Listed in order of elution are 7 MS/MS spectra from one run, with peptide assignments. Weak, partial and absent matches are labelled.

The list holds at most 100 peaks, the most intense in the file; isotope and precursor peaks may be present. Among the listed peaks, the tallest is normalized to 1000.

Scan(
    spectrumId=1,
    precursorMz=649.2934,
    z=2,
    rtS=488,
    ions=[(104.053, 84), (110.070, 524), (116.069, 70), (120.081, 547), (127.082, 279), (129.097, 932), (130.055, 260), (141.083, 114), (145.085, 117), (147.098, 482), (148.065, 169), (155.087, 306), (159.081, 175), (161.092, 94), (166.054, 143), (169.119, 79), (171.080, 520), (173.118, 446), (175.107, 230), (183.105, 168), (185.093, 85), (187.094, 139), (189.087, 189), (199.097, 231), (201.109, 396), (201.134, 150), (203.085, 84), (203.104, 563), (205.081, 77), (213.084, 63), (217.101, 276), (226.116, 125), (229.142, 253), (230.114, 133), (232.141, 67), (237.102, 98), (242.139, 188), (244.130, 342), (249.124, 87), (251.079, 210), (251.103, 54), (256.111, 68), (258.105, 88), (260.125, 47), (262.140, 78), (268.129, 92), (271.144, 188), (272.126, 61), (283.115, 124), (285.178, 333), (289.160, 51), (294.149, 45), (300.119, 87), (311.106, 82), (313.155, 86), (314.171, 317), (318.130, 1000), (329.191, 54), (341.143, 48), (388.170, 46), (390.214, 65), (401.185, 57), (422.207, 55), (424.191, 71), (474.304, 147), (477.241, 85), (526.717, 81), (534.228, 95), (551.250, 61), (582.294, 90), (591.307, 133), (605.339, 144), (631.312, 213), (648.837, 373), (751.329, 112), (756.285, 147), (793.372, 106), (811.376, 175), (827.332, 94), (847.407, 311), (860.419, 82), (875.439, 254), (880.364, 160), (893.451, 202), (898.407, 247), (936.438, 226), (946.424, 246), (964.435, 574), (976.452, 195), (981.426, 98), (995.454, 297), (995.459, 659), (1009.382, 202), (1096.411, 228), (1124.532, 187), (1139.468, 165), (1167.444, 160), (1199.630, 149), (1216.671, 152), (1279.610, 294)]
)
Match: TSNPSGNYSGWK
ID confidence: good
Other contenders: nothing close
Formula: C56H80N16O20
Calculated mass: 1296.5735 Da
Explained intensity: 8%
Cleavages seen: 6 of 11
Neutral mass: 1296.572 Da
Cleavage: one end was not made by the enzyme
Fragment assignments:
a2: 161.092
b2: 189.087
y3: 390.214
y4: 477.241
y7: 811.376
y8: 898.407
y9: 995.459

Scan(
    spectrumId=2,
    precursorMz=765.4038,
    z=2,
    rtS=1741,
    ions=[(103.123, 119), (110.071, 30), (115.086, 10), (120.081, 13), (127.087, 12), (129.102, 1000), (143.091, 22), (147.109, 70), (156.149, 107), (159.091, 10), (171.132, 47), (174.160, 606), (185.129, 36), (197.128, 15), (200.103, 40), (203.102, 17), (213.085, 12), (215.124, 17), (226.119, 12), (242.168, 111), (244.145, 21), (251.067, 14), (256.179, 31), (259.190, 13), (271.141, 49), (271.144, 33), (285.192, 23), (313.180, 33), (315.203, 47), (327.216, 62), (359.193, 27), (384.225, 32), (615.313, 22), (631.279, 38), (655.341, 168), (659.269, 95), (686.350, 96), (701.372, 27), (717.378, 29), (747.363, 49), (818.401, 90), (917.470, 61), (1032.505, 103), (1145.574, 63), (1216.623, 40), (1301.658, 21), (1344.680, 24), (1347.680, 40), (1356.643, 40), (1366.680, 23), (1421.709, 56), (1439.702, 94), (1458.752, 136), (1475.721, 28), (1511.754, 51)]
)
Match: IAGAALDVYPNEPAK as its M+1 isotope
ID confidence: firm
Other contenders: nothing close
Formula: C69H109N17O22
Calculated mass: 1527.7933 Da
Explained intensity: 39%
Cleavages seen: 8 of 14
Neutral mass: 1528.793 Da (M+1 peak)
Fragment assignments:
y1-H2O: 129.102
b2: 185.129
y3: 315.203
b5: 384.225
y6: 655.341
y7: 818.401
y8: 917.470
y9: 1032.505
y11: 1216.623
y13: 1344.680

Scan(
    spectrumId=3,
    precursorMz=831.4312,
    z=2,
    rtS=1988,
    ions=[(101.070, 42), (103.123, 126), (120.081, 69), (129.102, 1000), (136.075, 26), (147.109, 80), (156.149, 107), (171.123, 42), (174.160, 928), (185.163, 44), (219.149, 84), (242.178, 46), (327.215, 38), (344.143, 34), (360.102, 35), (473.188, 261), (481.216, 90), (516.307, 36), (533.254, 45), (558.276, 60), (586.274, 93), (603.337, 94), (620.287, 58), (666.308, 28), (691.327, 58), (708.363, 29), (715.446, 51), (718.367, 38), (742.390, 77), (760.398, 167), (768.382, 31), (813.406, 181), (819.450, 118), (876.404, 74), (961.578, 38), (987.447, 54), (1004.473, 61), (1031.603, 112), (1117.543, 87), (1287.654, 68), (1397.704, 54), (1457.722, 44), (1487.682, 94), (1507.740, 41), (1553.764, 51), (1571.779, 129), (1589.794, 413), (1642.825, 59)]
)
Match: FVQGLLQNAASN(deam)AEAK
ID confidence: fair
Other contenders: nothing close
Neutral mass: 1660.848 Da
Fragment assignments:
imm(Q): 101.070
imm(F): 120.081
y1-H2O: 129.102
a2: 219.149
y5: 533.254
y6: 620.287
y7: 691.327
y14^2: 708.363
y9: 876.404
y10-NH3: 987.447
y10: 1004.473
y11: 1117.543
y13: 1287.654
y14-H2O: 1397.704

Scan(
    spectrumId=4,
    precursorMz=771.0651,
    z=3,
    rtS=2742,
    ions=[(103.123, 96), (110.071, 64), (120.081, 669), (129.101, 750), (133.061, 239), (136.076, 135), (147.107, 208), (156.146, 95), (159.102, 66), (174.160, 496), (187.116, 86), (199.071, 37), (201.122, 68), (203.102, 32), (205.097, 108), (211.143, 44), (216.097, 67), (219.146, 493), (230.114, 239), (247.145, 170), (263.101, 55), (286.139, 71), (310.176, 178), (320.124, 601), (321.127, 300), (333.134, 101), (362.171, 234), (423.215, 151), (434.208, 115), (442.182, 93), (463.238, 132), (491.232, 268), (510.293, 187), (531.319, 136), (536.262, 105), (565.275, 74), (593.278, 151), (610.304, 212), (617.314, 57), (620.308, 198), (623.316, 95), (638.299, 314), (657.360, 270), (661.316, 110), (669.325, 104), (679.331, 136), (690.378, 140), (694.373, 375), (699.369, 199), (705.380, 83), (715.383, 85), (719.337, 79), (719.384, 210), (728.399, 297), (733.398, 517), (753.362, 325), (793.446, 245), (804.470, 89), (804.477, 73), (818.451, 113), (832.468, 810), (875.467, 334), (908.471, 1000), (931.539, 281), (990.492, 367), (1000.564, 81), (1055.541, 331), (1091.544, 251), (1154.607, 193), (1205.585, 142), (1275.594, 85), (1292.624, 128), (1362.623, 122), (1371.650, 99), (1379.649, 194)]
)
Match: LPVHNTAVVSSNTDFAFSLYK as its M+1 isotope
ID confidence: firm
Other contenders: nothing close
Formula: C106H160N26O32
Calculated mass: 2309.1692 Da
Explained intensity: 40%
Cleavages seen: 13 of 20
Neutral mass: 2310.173 Da (M+1 peak)
Fragment assignments:
imm(H): 110.071
imm(F): 120.081
y1-H2O: 129.101
imm(Y): 136.076
b2: 211.143
y2: 310.176
y4: 510.293
y11-NH3^2: 638.299
y5: 657.360
b7-H2O: 715.383
y6: 728.399
b7: 733.398
a8: 804.477
b8: 832.468
y7: 875.467
b9: 931.539
y8: 990.492
b10-H2O: 1000.564
y9: 1091.544
y10: 1205.585
y11-NH3: 1275.594
y11: 1292.624
y12-NH3: 1362.623
y12: 1379.649

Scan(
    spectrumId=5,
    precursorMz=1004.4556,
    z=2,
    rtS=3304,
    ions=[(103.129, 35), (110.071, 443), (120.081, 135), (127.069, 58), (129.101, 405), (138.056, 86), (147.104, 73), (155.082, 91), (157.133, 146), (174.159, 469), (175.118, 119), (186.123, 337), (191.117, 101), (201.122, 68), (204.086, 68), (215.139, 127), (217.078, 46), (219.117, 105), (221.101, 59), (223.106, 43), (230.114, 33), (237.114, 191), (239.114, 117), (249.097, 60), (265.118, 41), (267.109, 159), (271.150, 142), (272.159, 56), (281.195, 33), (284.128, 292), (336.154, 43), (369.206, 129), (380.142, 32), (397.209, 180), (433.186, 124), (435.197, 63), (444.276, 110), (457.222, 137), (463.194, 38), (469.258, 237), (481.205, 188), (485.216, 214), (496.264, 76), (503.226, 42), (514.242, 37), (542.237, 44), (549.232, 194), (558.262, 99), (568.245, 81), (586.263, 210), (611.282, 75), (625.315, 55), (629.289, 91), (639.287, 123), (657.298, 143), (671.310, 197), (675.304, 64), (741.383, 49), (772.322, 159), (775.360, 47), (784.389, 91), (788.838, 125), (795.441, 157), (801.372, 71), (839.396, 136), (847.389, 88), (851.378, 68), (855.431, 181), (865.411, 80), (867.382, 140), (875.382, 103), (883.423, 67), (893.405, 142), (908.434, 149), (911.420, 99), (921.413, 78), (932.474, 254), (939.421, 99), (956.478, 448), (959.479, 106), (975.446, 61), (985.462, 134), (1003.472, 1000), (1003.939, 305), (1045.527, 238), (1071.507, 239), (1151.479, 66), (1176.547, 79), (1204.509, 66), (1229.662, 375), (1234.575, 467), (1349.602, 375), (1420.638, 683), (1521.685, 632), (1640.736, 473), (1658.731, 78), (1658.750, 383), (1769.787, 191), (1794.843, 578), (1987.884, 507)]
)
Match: AFEHTADYDTAISDFFR as its M+2 isotope
ID confidence: firm
Other contenders: nothing close
Formula: C91H124N22O30
Calculated mass: 2004.8854 Da
Explained intensity: 43%
Cleavages seen: 13 of 16
Neutral mass: 2006.897 Da (M+2 peak)
Fragment assignments:
imm(H): 110.071
imm(F): 120.081
y1: 175.118
a2: 191.117
int. IS: 201.122
b2: 219.117
int. HT-H2O: 221.101
int. HT: 239.114
int. EH-H2O: 249.097
int. EH: 267.109
int. AIS: 272.159
a4: 457.222
y3: 469.258
b4: 485.216
b5-H2O: 568.245
b5: 586.263
b6-H2O: 639.287
b6: 657.298
y5: 671.310
y11^2: 675.304
b7: 772.322
y6: 784.389
y7: 855.431
y8: 956.478
y9: 1071.507
b10: 1151.479
b11-H2O: 1204.509
y10: 1234.575
y11: 1349.602
y12: 1420.638
y13: 1521.685
y14-H2O: 1640.736
y14: 1658.750
y15-H2O: 1769.787

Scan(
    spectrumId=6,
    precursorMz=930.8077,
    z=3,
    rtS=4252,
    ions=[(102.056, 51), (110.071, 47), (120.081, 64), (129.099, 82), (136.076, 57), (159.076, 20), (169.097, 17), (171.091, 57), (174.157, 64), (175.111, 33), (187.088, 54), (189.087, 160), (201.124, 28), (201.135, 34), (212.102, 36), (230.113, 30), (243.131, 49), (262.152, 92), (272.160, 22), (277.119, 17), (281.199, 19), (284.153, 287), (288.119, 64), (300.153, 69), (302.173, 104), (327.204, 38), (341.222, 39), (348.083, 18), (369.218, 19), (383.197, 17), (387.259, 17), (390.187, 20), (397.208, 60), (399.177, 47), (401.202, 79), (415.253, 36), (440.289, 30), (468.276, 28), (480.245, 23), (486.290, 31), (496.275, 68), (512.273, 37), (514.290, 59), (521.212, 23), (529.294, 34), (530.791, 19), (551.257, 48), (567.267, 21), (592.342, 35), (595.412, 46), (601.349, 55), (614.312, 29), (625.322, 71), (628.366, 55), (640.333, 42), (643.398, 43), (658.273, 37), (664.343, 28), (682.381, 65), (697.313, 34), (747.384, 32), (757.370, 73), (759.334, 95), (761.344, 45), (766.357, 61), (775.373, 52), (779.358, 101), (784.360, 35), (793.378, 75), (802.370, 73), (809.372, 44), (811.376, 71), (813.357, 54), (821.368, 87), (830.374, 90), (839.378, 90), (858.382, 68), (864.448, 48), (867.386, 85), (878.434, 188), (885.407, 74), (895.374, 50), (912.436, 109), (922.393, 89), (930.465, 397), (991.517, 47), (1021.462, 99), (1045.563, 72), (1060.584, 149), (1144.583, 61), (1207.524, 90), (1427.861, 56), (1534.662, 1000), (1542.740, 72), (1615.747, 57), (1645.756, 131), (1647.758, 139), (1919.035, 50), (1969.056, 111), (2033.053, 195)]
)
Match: STLINVLTGELLPTEGEVYTHENCR as its M+2 isotope
ID confidence: good
Other contenders: nothing close
Formula: C120H194N32O42S
Calculated mass: 2787.3749 Da
Explained intensity: 32%
Cleavages seen: 13 of 24
Neutral mass: 2789.401 Da (M+2 peak)
Fragment assignments:
imm(E): 102.056
imm(H): 110.071
imm(Y): 136.076
b2: 189.087
int. LTG: 272.160
int. TGE: 288.119
b3: 302.173
int. INV: 327.204
a4: 387.259
int. LTGE: 401.202
b4: 415.253
int. LINV: 440.289
b5-NH3: 512.273
y4: 521.212
b5: 529.294
b6: 628.366
y5: 658.273
y6: 759.334
y7: 922.393
y8: 1021.462
y10: 1207.524
y13: 1534.662
y14: 1647.758

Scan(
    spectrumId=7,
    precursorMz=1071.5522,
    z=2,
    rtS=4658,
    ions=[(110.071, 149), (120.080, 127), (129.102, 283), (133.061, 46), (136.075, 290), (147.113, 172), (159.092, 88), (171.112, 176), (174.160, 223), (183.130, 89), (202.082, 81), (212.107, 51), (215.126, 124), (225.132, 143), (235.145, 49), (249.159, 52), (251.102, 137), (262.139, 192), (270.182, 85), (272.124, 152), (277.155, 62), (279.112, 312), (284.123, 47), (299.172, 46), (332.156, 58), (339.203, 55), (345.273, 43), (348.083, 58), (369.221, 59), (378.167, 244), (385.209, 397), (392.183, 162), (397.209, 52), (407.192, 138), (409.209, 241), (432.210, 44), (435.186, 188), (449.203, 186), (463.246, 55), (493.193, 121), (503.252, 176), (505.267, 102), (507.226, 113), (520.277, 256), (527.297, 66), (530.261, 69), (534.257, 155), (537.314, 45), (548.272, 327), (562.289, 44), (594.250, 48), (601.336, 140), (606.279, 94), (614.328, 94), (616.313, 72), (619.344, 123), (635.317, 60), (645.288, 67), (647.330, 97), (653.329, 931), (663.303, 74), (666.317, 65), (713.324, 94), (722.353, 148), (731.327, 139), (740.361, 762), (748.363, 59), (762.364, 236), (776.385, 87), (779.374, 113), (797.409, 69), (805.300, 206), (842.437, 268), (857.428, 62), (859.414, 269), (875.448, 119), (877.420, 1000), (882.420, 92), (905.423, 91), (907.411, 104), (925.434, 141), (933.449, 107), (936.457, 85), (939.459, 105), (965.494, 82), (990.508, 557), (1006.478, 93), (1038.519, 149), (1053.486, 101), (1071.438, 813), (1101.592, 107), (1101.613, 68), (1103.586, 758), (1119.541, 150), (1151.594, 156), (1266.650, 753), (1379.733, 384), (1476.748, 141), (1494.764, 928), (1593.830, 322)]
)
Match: LGVDYVDLYLIHSPFFDK as its M+1 isotope
ID confidence: firm
Other contenders: nothing close
Formula: C104H149N21O28
Calculated mass: 2140.0881 Da
Explained intensity: 66%
Cleavages seen: 15 of 17
Neutral mass: 2141.090 Da (M+1 peak)
Fragment assignments:
imm(H): 110.071
imm(F): 120.080
y1-H2O: 129.102
imm(Y): 136.075
y1: 147.113
b2: 171.112
int. LY-CO: 249.159
y2: 262.139
b3: 270.182
int. GVD: 272.124
int. LY: 277.155
int. VDY: 378.167
b4: 385.209
y3-NH3: 392.183
y3: 409.209
int. GVDY: 435.186
int. DYVD: 493.193
int. DLYL: 505.267
int. PFFD: 507.226
a5: 520.277
int. YLIH: 527.297
b5-H2O: 530.261
b5: 548.272
a6: 619.344
y5-H2O: 635.317
b6: 647.330
y5: 653.329
y6-H2O: 722.353
y6: 740.361
b7: 762.364
y13^2: 797.409
b8-H2O: 857.428
y7-H2O: 859.414
b8: 875.448
y7: 877.420
y15^2: 936.457
y8: 990.508
b9: 1038.519
y9: 1103.586
b10: 1151.594
y10: 1266.650
y11: 1379.733
y12-H2O: 1476.748
y12: 1494.764
y13: 1593.830

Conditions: Digestion of the proteins employed trypsin.